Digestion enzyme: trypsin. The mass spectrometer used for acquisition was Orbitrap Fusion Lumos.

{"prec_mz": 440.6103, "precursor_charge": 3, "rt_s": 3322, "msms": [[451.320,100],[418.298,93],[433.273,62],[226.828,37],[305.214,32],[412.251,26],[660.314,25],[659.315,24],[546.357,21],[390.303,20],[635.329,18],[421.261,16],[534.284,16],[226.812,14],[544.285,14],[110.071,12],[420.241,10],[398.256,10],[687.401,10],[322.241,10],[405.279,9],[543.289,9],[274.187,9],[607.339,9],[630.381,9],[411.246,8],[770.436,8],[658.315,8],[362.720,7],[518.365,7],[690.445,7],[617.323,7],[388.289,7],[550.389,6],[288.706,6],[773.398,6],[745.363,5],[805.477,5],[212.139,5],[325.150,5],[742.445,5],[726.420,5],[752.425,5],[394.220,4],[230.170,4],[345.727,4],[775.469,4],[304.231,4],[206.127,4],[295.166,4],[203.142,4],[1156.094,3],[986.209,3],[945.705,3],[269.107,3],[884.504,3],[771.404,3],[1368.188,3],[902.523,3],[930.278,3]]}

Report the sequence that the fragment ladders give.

Given a precursor m/z of 440.6103 and a charge of 3+, the neutral mass equals 1318.809 Da.

y ladder, read from the C-terminal end, beginning with water plus a proton (19.018):
y1 451.320: +432.302 = K(+304.21)
y2 550.389: +99.069 = V
y(n) 690.445: +140.056 = a gap, not read here
y(n) 805.477: +115.032 = D
y(n) 902.523: +97.046 = P
From the final y ion to the whole peptide (MH+): 417.29 = L/I with the terminal +304.21

Here is the b series, read from the N-terminus and starting from a proton (1.007):
b1 418.298: +417.291 = L/I with the terminal +304.21
b3 630.381: +212.083 = a gap that could be D + P
b4 687.401: +57.020 = G
b5 770.436: +83.035 = T(-18.01)
Last b -> MH+ - H2O (whole peptide): 531.37 = a gap that could be K(+304.21) + V

The peptide [+304.2071]-LPDGT[-18.0106]VK[+304.2071] is the match, with a theoretical mass of 1318.811 Da. Note that the steps do not separate L from I.

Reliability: strong
Matched peaks: cleaved tag = 305.21 | y4^2+ = 345.73 | a1 = 390.30 | b1 = 418.30 | y1 = 451.32 | y2 = 550.39 | b3 = 630.38 | b4 = 687.40 | y4 = 690.45 | a5 = 742.45 | b5-H2O = 752.43 | b5 = 770.44 | y5 = 805.48 | y6 = 902.52